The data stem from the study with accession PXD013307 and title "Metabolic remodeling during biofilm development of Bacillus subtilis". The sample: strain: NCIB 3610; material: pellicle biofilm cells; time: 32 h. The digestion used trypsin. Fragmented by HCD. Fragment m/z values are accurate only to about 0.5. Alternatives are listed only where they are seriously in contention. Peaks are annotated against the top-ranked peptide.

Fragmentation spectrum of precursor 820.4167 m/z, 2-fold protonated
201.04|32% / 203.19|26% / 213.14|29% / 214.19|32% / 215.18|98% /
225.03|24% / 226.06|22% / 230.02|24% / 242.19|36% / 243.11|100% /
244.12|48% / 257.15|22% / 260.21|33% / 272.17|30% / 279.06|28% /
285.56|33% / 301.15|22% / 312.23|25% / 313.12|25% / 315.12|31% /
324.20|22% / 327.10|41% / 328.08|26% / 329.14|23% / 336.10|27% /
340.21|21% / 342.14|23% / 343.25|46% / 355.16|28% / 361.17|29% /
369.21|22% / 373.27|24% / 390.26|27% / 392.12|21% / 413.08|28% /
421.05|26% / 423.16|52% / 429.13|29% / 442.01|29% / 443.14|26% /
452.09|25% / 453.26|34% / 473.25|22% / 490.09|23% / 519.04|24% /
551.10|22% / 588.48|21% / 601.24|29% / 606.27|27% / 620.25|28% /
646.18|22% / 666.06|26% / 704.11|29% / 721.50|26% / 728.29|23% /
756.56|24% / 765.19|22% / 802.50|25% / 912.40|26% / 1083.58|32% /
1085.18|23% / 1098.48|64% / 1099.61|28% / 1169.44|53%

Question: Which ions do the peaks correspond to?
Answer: 260.21 y2 +IK, 423.16 y3 +Y, 912.40 y7, 1098.48 y9 +GE, 1169.44 y10 +A, 243.11 b2 +EL, 342.14 b3 +V, 728.29 b7, 242.19 y2-H2O, 225.03 b2-H2O, 324.20 b3-H2O, 453.26 b4-H2O, 215.18 a2, 1099.61 y9 isotope

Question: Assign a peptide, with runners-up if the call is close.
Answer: ELVEAGEFNEVYIK (0.99)

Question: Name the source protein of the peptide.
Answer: Probable adenylyl-sulfate kinase (cysC, O34577), residues 118 to 131.